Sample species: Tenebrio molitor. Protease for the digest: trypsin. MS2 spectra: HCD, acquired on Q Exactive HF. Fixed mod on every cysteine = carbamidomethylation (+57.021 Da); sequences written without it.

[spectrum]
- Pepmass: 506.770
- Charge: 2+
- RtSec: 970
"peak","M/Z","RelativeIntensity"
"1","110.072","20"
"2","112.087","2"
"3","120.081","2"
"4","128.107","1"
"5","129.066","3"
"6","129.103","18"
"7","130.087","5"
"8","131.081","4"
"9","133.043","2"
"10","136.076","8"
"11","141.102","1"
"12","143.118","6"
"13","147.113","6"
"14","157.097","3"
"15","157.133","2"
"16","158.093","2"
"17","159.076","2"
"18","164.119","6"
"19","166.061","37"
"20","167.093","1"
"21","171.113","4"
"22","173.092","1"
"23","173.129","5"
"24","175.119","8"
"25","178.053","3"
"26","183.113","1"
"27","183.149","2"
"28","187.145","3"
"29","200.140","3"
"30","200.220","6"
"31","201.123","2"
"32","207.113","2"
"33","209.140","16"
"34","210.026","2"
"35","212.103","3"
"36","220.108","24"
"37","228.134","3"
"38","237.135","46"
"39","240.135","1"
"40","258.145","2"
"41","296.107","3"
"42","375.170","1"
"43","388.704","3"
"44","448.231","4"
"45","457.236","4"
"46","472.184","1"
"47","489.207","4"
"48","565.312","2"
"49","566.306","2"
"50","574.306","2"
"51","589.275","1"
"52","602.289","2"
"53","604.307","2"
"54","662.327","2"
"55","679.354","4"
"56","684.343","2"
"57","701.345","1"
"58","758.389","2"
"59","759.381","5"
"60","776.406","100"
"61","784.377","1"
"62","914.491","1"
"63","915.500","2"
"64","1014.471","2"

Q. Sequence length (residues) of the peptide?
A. Peptide length = 8 residues.

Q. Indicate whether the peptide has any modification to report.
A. Modifications to report: none.

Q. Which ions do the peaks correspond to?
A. 175.119 y1 +R | 565.312 y4 +YNI | 679.354 y5 +N | 776.406 y6 +P | 388.704 y6²⁺ | 457.236 y7²⁺ +H | 237.135 b2 +VH | 448.231 b4 +PN | 158.093 y1-NH3 | 662.327 y5-NH3 | 759.381 y6-NH3 | 209.140 a2 | 200.140 internal NI-CO | 212.103 internal PN | 228.134 internal NI | 375.170 internal PNY | 489.207 internal PNYN | 110.072 immonium H | 112.087 immonium R-NH3 | 136.076 immonium Y

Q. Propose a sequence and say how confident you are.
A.
1. VHPNYNIR, probability 99%

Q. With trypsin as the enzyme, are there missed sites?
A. No missed sites.

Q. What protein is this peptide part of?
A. Peptidase S1 domain-containing protein (GEV33_012543, A0A8J6L3E9), residues 400 to 407.